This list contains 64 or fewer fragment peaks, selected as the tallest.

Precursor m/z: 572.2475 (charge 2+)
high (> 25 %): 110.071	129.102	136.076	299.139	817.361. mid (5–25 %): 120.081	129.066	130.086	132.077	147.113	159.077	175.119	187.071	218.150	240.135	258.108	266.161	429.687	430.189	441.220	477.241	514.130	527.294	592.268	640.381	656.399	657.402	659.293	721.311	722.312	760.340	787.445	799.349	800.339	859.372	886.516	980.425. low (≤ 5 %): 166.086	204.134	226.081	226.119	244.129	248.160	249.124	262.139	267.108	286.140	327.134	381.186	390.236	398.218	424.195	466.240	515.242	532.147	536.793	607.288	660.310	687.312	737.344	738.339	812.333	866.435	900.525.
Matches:
1) YYGTSMHER: near certain
Mods: none
Monoisotopic mass: 1142.4815 Da
Precursor error: -0.9 ppm
Intensity explained: 47%
Residues the ladder does not order: S5-M6, H7-E8
Explained peaks: 110.071 (Imm-H) | 136.076 (Imm-Y) | 159.077 (internal-GT) | 175.119 (y1) | 267.108 (internal-HE) | 299.139 (a2) | 327.134 (b2) | 424.195 (y3-NH3) | 441.220 (y3) | 659.293 (y5) | 760.340 (y6) | 799.349 (y7-H2O) | 800.339 (y7-NH3) | 817.361 (y7) | 980.425 (y8)

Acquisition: The sample was prepared from Mus musculus. The protease here was trypsin. Note that the data were acquired on Orbitrap Exploris 480 with HCD fragmentation.